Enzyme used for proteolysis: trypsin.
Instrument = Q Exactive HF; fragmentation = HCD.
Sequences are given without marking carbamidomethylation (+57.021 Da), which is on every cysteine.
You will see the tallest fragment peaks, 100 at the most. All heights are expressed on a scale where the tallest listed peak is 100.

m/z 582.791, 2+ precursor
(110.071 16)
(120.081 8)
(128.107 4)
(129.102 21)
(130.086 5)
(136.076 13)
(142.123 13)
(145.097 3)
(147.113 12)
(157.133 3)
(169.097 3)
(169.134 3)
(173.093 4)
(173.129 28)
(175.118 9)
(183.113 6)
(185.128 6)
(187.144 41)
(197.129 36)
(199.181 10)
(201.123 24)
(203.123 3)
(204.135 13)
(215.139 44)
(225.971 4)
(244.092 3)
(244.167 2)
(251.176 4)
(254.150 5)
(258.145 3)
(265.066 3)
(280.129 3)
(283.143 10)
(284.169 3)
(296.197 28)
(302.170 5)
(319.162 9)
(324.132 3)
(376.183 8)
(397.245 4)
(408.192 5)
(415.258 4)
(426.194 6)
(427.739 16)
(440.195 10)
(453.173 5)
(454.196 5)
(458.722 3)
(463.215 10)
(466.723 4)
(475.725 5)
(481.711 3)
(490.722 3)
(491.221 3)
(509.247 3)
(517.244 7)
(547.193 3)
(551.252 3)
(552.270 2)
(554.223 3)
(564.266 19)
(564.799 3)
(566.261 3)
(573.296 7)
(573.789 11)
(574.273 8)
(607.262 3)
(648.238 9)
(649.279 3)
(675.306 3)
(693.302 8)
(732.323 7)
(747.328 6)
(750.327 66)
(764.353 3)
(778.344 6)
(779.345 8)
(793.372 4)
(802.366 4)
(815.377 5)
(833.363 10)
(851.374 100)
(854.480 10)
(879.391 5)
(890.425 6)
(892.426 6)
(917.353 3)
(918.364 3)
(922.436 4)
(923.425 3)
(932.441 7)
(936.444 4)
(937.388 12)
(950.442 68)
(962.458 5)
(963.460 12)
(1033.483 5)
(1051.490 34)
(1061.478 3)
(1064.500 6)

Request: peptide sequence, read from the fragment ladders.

The precursor has m/z 582.791 and charge 2+, which gives a neutral mass of 1163.567 Da.

From a start of water plus a proton (19.018), the y ions read from the C-terminal end:
y1 147.113: +128.095 = K
y2 204.135: +57.022 = G
y3 319.162: +115.027 = tentatively D
y4 376.183: +57.021 = G
y5 463.215: +87.032 = S
y6 564.266: +101.051 = T
y7 693.302: +129.036 = E
y8 750.327: +57.025 = G
y9 851.374: +101.047 = T
y10 950.442: +99.068 = V
y11 1051.490: +101.048 = T
MH+ minus the last y ion: 113.08 = L/I

b ions, from the N-terminus, starting at a proton (1.007):
b2 215.139: +214.132 = a gap that could be L/I + T
b4 415.258: +200.119 = a gap that could be L/I + S, or T + V

From these steps alone: LTVTGETSG{115.027}GK. Read L as L or I.

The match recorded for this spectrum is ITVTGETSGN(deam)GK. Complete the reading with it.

- N(deam): calculated 115.027, observed 115.027
Whole peptide: calculated 1163.567 Da, measured 1163.567.

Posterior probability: 0.99
Marked peaks:
y1-H2O	129.102
y1-NH3	130.086
y1	147.113
internal-TV-CO	173.129
internal-TV-H2O	183.113
a2	187.144
b2-H2O	197.129
internal-TV	201.123
y2	204.135
b2	215.139
internal-VTG	258.145
b3-H2O	296.197
internal-TVT	302.170
y3	319.162
y4	376.183
b4-H2O	397.245
b4	415.258
y9++	426.194
y5	463.215
y10-H2O++	466.723
y10++	475.725
y11-H2O++	517.244
y6	564.266
parent-H2O++	573.789
parent-NH3++	574.273
y7	693.302
y8-H2O	732.323
y8	750.327
y9-H2O	833.363
y9	851.374
y10-H2O	932.441
y10	950.442
y11-H2O	1033.483
y11	1051.490